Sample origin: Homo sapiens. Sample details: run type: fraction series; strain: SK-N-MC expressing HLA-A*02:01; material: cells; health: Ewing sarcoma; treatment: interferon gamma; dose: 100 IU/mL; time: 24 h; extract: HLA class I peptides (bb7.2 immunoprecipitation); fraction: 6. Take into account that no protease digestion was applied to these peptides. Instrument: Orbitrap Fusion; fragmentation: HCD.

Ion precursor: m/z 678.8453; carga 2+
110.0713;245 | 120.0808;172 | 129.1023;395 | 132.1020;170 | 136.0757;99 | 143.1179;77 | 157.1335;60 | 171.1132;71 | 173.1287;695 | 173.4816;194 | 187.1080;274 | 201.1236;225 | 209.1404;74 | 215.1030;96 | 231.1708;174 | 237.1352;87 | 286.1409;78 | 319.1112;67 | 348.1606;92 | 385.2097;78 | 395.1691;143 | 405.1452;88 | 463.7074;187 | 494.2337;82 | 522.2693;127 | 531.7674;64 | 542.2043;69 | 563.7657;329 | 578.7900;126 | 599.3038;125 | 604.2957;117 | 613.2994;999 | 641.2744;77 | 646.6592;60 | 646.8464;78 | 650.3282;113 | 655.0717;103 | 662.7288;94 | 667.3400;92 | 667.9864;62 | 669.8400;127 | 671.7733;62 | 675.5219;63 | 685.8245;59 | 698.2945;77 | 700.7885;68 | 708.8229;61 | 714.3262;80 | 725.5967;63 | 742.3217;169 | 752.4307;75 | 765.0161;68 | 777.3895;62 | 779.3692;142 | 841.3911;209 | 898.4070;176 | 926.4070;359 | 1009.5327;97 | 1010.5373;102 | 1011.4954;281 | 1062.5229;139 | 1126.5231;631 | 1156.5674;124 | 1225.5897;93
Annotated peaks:
  110.0713 immonium H
  132.1020 y1
  143.1179 int. GI-CO
  171.1132 int. GI
  173.1287 a2
  187.1080 int. DV-CO
  201.1236 b2
  209.1404 int. HV-CO
  215.1030 int. DV
  231.1708 y2
  237.1352 int. HV
  286.1409 int. GID
  348.1606 b3
  385.2097 int. VGID
  395.1691 int. EQH
  405.1452 int. M[Oxidation]EQ
  494.2337 int. EQHV
  542.2043 int. M[Oxidation]EQH
  563.7657 b10^2+
  578.7900 y10^2+
  604.2957 b11-H2O^2+
  613.2994 b11^2+
  646.8464 precursor-CH4SO^2+
  669.8400 precursor-H2O^2+
  714.3262 a6
  742.3217 b6
  752.4307 y7
  777.3895 b7-CH4SO
  841.3911 b7
  898.4070 b8
  1009.5327 y9
  1010.5373 y9 isotope
  1011.4954 b9
  1062.5229 b10-CH4SO
  1126.5231 b10
  1156.5674 y10
  1225.5897 b11
Peptide call: SLM[Oxidation]EQHVGIDVL (confident)
Formula: C58H97N15O20S | Precursor mass error: +0.4 ppm | Cleavages seen: 9 of 11 | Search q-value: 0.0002 | Taxon: Homo sapiens | Residues the ladder does not order: S1-L2, E4-Q5